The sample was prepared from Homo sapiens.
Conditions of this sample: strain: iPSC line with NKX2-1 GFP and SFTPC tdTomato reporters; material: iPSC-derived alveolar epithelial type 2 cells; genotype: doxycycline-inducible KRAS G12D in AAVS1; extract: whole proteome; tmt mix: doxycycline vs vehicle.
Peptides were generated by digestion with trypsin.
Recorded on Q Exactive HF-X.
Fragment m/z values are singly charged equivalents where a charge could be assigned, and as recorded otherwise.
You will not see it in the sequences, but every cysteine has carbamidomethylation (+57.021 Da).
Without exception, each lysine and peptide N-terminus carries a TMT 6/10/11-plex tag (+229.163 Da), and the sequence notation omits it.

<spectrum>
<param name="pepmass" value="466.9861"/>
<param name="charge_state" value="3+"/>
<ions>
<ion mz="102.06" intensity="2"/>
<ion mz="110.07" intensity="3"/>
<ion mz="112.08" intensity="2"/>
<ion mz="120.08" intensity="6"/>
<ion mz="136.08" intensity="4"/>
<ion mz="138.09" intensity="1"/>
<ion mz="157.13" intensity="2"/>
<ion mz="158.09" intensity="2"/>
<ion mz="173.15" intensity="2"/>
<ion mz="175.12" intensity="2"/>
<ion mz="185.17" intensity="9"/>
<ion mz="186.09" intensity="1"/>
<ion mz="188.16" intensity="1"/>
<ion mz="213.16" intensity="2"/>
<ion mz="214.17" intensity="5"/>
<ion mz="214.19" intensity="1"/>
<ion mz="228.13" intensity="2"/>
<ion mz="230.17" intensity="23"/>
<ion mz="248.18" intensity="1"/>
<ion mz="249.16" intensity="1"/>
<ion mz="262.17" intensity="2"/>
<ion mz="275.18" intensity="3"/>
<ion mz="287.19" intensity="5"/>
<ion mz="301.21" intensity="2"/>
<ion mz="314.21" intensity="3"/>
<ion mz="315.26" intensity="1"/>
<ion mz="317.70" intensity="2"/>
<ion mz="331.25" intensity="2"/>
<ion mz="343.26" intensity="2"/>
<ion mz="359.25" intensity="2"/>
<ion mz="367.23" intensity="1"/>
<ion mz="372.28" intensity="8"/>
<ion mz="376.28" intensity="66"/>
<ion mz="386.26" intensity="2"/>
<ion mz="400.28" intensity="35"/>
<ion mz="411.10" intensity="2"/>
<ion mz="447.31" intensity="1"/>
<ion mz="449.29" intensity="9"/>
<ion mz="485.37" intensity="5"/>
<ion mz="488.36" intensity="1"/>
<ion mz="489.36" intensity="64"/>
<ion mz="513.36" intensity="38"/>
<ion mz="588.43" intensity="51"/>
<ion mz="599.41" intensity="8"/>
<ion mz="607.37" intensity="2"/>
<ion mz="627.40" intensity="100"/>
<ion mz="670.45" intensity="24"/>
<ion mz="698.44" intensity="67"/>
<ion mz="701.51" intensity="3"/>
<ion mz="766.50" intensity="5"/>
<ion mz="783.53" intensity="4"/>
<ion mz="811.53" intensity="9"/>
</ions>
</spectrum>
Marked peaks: {"y1+ +K": 376.28, "y2+ +I": 489.36, "y3+ +V": 588.43, "y4+ +I": 701.51, "b1+ +G": 287.19, "b2+ +L": 400.28, "b3+ +L": 513.36, "b4+ +N": 627.40, "b5+ +A": 698.44, "b6+ +I": 811.53, "y1-NH3+": 359.25, "a2+": 372.28, "a3+": 485.37, "a4+": 599.41, "a5+": 670.45, "a6+": 783.53, "int. NA-CO": 158.09, "int. IV-CO": 185.17, "int. NA": 186.09, "int. IV": 213.16, "int. LN": 228.13, "whole tag": 230.17}
Proposed peptide: GLLNAIVIK [99%]
Modified residues: only the fixed ones; Elemental formula: C60[13C]8H121N13[15N]2O15; Precursor error: -0.8 ppm; Share of listed intensity explained: 88%; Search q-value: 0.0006; Protein match: Ornithine aminotransferase, mitochondrial (OAT, P04181); Organism: Homo sapiens; Precursor neutral mass: 1397.936 Da; Order taken from the database: none